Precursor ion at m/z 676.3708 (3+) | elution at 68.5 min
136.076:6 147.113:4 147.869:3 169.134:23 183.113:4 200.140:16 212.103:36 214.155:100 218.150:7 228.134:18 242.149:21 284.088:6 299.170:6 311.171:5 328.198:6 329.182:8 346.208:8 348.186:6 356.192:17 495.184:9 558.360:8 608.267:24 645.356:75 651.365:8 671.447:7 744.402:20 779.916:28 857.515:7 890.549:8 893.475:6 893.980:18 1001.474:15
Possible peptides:
1) [Carbamidomethyl]-AINIAGETSSHAFLLVQAK	70%
2) something unlisted	30%
Precursor neutral mass: 2026.091 Da
Explained peaks:
- y1, 147.113
- y2-18, 200.140
- a2, 214.155
- y2, 218.150
- internal IN, 228.134
- b2, 242.149
- internal NIA, 299.170
- a3, 328.198
- y3-17, 329.182
- y3, 346.208
- b3, 356.192
- y5, 558.360
- y12^2, 651.365
- y6, 671.447
- y14^2, 744.402
- y15^2, 779.916
- y17^2, 893.475

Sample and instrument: Organism: Mus musculus. Sample conditions: material: soleus muscle fiber sarcoplasm, laser-microdissected; extract: tryptic digest. The digestion used trypsin. What were the spectra measured on? Q Exactive.